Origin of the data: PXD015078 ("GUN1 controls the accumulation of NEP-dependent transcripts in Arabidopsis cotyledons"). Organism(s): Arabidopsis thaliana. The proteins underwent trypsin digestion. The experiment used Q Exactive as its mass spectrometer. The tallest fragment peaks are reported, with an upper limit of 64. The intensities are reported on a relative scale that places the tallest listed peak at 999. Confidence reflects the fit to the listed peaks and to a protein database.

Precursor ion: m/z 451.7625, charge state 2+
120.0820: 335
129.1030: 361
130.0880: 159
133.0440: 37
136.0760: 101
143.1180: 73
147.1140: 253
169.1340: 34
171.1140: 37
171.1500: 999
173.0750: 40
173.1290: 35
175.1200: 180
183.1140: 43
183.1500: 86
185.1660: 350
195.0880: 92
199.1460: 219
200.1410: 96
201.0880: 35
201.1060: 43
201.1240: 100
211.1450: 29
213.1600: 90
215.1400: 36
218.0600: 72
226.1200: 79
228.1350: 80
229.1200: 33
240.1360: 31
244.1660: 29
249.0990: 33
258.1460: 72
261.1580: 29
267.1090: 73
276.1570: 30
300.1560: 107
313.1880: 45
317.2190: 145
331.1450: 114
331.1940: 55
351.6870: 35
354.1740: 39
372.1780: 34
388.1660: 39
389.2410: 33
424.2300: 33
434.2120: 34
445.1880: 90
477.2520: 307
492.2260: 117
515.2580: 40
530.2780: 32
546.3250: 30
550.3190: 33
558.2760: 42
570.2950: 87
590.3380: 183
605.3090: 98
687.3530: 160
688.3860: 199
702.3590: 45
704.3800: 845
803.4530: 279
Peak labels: [(129.1030, "y1-18"), (130.0880, "y1-17"), (133.0440, "imm(C(cam))"), (143.1180, "internal GL-28"), (147.1140, "y1"), (171.1140, "internal GL"), (171.1500, "a2"), (199.1460, "b2"), (200.1410, "internal NL-28"), (218.0600, "internal C(+57.02)G"), (228.1350, "internal NL"), (313.1880, "b3"), (317.2190, "y3"), (331.1450, "internal LC(+57.02)G"), (388.1660, "internal NLC(+57.02)"), (445.1880, "internal NLC(+57.02)G"), (477.2520, "y4"), (590.3380, "y5"), (687.3530, "y6-17"), (704.3800, "y6"), (803.4530, "y7")]
Hits:
#1 VVNLC(+57.02)GLK: 99%
Mass error: +5.4 ppm
Matched intensity: 59%
Cleavages seen: 6 of 7
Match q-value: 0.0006